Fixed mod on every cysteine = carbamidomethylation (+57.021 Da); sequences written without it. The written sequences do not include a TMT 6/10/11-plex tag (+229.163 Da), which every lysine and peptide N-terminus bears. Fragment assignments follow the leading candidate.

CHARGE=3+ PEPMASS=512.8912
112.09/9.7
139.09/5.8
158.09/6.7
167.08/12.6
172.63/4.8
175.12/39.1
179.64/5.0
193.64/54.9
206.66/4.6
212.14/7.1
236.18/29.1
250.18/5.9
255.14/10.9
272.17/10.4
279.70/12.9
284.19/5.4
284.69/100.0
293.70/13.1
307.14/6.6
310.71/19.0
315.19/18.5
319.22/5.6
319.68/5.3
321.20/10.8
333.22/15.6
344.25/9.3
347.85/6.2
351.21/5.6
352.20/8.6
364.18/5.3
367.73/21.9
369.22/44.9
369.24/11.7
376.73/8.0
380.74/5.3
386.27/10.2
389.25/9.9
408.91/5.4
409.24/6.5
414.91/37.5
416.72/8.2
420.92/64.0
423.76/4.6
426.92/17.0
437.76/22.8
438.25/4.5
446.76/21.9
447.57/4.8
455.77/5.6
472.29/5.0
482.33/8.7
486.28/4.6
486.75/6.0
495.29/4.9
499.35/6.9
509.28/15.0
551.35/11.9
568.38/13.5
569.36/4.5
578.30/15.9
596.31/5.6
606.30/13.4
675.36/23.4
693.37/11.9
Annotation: [(112.09, "imm R-NH3"), (158.09, "y1-NH3"), (175.12, "y1"), (193.64, "b1^2"), (250.18, "b2^2"), (255.14, "y2-NH3"), (272.17, "y2"), (284.69, "b3-H3PO4^2"), (333.22, "b4-H3PO4^2"), (351.21, "y3-H2O"), (352.20, "y3-NH3"), (369.22, "y3"), (386.27, "b1"), (416.72, "b5-H3PO4^2"), (438.25, "y4-H3PO4"), (482.33, "b2-NH3"), (499.35, "b2"), (509.28, "y5-H3PO4"), (568.38, "b3-H3PO4")]
Peptide: RLS[Phospho]PS[Phospho]AS[Phospho]PPR (0.98)
Chemical formula: C53[13C]4H101N17[15N]O25P3 | Calculated mass: 1535.6503 Da | Cleavages seen: 5 of 9 | Organism: Homo sapiens | Precursor neutral mass: 1535.652 Da | Residues the ladder does not order: S3-S7

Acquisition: This one is from Homo sapiens. Sample details: material: biliary tract cancer cells; strain: KKU-100; time: 15 min; extract: Fe(III)-IMAC phosphopeptide enrichment. The proteins had been digested by trypsin. Mass spectrometer: Q Exactive.